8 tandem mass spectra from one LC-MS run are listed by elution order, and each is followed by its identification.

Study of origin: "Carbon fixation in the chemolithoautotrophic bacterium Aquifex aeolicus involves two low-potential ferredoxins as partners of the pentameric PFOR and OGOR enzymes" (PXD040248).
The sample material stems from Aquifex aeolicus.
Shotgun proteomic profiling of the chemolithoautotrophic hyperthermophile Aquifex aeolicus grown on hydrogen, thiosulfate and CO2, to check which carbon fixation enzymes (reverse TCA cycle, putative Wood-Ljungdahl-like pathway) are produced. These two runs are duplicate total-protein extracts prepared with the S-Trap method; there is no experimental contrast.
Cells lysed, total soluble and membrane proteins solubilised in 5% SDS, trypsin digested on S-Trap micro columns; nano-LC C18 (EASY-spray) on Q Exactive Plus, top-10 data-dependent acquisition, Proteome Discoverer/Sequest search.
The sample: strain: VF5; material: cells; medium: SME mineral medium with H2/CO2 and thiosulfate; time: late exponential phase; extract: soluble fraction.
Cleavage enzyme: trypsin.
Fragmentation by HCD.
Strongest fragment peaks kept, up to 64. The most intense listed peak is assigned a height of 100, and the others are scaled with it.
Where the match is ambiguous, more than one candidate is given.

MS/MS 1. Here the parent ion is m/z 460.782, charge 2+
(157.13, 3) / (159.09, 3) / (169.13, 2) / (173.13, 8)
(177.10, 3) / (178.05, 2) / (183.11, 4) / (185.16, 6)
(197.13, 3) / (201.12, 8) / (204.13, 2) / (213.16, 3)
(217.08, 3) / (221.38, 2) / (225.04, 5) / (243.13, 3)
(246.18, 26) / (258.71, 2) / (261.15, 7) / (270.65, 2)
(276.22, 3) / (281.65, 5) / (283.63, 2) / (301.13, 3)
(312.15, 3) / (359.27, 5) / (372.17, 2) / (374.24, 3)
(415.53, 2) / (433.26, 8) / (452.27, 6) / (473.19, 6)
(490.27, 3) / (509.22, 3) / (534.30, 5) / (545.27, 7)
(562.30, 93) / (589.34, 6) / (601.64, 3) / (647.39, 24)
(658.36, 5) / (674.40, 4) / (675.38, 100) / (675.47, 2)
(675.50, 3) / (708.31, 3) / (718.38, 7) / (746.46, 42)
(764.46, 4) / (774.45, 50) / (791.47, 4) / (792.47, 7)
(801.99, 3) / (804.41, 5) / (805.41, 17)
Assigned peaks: 246.18 y2 +VK | 359.27 y3 +I | 764.46 y6 +LYE | 433.26 b3 +RLY | 562.30 b4 +E | 281.65 b4²⁺ | 675.38 b5 +I | 774.45 b6 +V | 545.27 b4-NH3 | 658.36 b5-NH3 | 534.30 a4 | 647.39 a5 | 746.46 a6 | 452.27 parent-NH3²⁺ | 185.16 internal IV-CO | 213.16 internal IV | 243.13 internal EI
Peptide: RLYEIVK
P(correct): 98%
From protein: Aminotransferase (aspC2, O67864)

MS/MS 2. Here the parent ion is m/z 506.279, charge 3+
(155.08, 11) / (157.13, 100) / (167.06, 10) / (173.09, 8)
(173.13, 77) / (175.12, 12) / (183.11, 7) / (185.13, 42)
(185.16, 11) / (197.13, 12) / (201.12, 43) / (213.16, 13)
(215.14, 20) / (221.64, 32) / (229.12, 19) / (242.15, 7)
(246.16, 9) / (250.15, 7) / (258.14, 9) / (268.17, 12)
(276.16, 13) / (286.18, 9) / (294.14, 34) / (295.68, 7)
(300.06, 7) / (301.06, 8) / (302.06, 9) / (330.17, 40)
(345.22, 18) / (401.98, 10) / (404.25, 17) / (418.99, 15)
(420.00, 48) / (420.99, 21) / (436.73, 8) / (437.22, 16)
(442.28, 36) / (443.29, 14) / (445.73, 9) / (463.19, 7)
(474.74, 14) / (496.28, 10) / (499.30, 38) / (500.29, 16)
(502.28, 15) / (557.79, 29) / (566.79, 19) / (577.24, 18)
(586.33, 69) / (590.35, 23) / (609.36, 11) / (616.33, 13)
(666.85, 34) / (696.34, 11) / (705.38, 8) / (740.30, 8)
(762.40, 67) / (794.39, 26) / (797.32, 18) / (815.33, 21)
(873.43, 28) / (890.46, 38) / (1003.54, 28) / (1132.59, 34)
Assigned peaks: 276.16 y2 +EK | 404.25 y3 +K | 590.35 y5 +SV | 295.68 y5²⁺ | 705.38 y6 +D | 762.40 y7 +G | 890.46 y8 +Q | 445.73 y8²⁺ | 1003.54 y9 +I | 502.28 y9²⁺ | 1132.59 y10 +E | 566.79 y10²⁺ | 616.33 y11²⁺ +V | 666.85 y12²⁺ +T | 185.13 b2 +AL | 286.18 b3 +T | 258.14 y2-H2O | 873.43 y8-NH3 | 436.73 y8-H2O²⁺ | 437.22 y8-NH3²⁺ | 557.79 y10-H2O²⁺ | 268.17 b3-H2O | 496.28 b5-H2O | 609.36 b6-H2O | 157.13 a2 | 173.13 internal TV-CO | 183.11 internal TV-H2O | 197.13 internal LT-H2O | 201.12 internal TV | 215.14 internal LT | 229.12 internal VE | 242.15 internal IQ | 330.17 internal TVE
Peptide: ALTVEIQGDSVKEK
P(correct): 99%
From protein: Trigger factor (tig, O67358)
Another precursor seems to contribute: EDVHNYGLSGPVAR [z=3] - 175.12 y1 | 246.16 y2 | 345.22 y3 | 442.28 y4 | 499.30 y5 | 586.33 y6 | 815.33 b7

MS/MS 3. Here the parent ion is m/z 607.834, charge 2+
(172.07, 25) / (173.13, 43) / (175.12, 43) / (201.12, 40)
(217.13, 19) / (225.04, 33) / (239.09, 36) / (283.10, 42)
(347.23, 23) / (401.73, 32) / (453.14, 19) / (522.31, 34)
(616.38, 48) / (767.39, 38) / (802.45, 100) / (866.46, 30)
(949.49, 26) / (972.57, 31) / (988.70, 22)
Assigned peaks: 175.12 y1 +R | 616.38 y5 | 802.45 y6 +W | 401.73 y6²⁺ | 972.57 y8 +GI | 522.31 y9²⁺ +A | 172.07 b2 +GN | 283.10 b4-NH3
Peptide: GNAGIWEIAKR
P(correct): 98%
From protein: Phosphoribosylamine--glycine ligase (purD, O66949)

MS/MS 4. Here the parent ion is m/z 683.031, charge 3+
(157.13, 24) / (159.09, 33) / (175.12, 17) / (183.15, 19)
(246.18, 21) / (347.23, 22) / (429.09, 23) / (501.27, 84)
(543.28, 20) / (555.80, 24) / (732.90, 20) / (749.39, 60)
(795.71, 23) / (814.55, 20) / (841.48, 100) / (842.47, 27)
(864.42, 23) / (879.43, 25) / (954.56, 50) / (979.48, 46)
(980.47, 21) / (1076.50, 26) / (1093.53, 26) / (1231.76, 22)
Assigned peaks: 246.18 y2 +VK | 347.23 y3 +T | 749.39 y6 +C(+57.02)EI | 979.48 y8 +TE | 1093.53 y9 +N | 841.48 b8 | 954.56 b9 +L | 1076.50 y9-NH3
Peptide: KVQEVVSALNTEC(+57.02)EITVK
P(correct): 90%
From protein: Succinyl-diaminopimelate desuccinylase (dapE, O66823)

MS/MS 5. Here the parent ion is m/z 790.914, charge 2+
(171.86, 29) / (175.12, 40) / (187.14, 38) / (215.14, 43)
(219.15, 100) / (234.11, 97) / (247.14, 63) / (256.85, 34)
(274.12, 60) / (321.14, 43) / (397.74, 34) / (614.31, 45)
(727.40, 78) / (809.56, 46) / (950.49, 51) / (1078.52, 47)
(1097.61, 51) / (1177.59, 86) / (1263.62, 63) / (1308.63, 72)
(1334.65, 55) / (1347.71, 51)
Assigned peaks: 234.11 y2 +SQ | 321.14 y3 +S | 614.31 b6 | 727.40 b7 +L | 1097.61 b10 +KEI | 1347.71 b12 +YS | 950.49 y8-NH3
Peptide: KGGEEILKEIYSSQ
P(correct): 90%
From protein: Porphobilinogen deaminase (hemC, O66621)

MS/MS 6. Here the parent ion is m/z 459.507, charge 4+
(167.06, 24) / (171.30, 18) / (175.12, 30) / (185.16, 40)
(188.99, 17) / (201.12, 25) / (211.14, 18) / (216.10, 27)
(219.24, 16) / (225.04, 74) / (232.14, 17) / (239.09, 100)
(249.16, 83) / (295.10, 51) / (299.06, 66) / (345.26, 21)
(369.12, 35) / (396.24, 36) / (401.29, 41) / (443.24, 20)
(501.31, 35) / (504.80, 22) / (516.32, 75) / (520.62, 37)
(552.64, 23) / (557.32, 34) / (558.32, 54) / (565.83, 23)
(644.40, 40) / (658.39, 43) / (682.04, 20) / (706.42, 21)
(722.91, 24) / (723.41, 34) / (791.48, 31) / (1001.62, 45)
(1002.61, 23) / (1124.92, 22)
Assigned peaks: 175.12 y1 +R | 401.29 y3 +II | 516.32 y4 +D | 644.40 y5 +K | 791.48 y6 +F | 396.24 y6²⁺ | 1001.62 y8 +PL | 501.31 y8²⁺ | 565.83 y9²⁺ +E | 658.39 y11²⁺ +GK | 722.91 y12²⁺ +E | 557.32 y9-NH3²⁺ | 249.16 a2 | 723.41 y12²⁺ iso1
Peptide: YLNEGKEPLFKDIIR
P(correct): 99%
From protein: Type 2 topoisomerase subunit B (gyrB, O67137)

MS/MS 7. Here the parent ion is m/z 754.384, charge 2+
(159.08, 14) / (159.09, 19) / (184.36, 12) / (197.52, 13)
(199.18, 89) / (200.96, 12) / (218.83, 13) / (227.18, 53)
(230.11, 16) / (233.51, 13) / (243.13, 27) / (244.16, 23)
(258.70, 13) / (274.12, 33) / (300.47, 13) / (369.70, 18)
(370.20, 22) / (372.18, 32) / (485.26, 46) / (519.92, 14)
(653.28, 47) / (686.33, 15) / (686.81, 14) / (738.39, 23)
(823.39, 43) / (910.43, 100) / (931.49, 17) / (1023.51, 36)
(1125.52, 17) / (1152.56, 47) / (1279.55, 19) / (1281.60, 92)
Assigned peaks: 653.28 y5 | 823.39 y7 +GI | 910.43 y8 +S | 1023.51 y9 +I | 1152.56 y10 +E | 1281.60 y11 +E | 227.18 b2 +II | 485.26 b4 +EE | 199.18 a2 | 243.13 internal IE | 372.18 internal IEE
Peptide: IIEEISGIGEYER
P(correct): 99%
From protein: Chromosome partition protein Smc (smc, O66878)

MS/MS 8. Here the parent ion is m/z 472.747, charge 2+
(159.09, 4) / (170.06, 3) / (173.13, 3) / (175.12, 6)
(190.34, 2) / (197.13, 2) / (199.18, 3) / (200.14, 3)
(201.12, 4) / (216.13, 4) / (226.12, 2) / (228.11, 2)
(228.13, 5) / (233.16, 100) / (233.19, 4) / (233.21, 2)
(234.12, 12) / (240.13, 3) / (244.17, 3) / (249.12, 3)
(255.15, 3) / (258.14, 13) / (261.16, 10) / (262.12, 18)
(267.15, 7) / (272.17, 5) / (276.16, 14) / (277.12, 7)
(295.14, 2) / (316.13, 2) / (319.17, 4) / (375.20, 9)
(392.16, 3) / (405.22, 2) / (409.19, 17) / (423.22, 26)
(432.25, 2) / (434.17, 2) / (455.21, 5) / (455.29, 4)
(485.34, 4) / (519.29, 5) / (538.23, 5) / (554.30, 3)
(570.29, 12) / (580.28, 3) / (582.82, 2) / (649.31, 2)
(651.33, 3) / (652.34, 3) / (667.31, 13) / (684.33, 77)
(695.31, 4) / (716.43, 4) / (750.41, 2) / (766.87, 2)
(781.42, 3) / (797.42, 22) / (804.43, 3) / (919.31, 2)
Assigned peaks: 276.16 y2 +EK | 423.22 y3 +F | 570.29 y4 +F | 684.33 y5 +N | 797.42 y6 +I | 261.16 b2 +FI | 375.20 b3 +N | 258.14 y2-H2O | 405.22 y3-H2O | 667.31 y5-NH3 | 651.33 b5-H2O | 233.16 a2 | 200.14 internal IN-CO | 228.13 internal IN | 234.12 internal NF-CO | 249.12 internal FE-CO | 262.12 internal NF | 277.12 internal FE | 409.19 internal NFF | 538.23 internal NFFE
Peptide: FINFFEK
P(correct): 99%
From protein: Reverse gyrase 2 (rgy2, O67226)